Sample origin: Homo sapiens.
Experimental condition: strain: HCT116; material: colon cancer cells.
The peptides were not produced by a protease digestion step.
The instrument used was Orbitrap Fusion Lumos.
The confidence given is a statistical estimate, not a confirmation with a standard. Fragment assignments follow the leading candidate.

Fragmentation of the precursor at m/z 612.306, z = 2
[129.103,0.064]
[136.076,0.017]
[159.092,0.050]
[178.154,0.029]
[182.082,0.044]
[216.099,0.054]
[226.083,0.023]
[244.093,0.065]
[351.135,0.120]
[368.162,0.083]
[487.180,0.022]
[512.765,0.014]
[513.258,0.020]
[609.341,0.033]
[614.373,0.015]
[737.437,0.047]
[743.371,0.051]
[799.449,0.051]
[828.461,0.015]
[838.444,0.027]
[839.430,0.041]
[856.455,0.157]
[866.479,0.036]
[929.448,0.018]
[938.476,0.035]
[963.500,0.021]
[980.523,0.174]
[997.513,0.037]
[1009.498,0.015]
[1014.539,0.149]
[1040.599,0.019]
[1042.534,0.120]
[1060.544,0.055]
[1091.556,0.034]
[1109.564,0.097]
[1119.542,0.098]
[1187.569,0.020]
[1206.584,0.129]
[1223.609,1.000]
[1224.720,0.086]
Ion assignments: 136.076: Y immonium | 159.092: W immonium | 182.082: y1 | 216.099: a2 | 226.083: b2-H2O | 244.093: b2 | 368.162: y2 | 487.180: b4 | 512.765: b8-H2O++ | 513.258: b8-NH3++ | 609.341: y4 | 737.437: y5 | 743.371: b6 | 828.461: a7 | 838.444: b7-H2O | 839.430: b7-NH3 | 856.455: b7 | 866.479: y6 | 963.500: y7-NH3 | 980.523: y7 | 1014.539: a8 | 1042.534: b8 | 1091.556: y8-H2O | 1109.564: y8 | 1223.609: precursor
Peptide: NENEKKIWY
Conf.: 99%
Elemental formula: C56H82N14O17; Theoretical neutral mass: 1222.5982 Da; Explained intensity: 75%; Cleavages seen: 8 of 8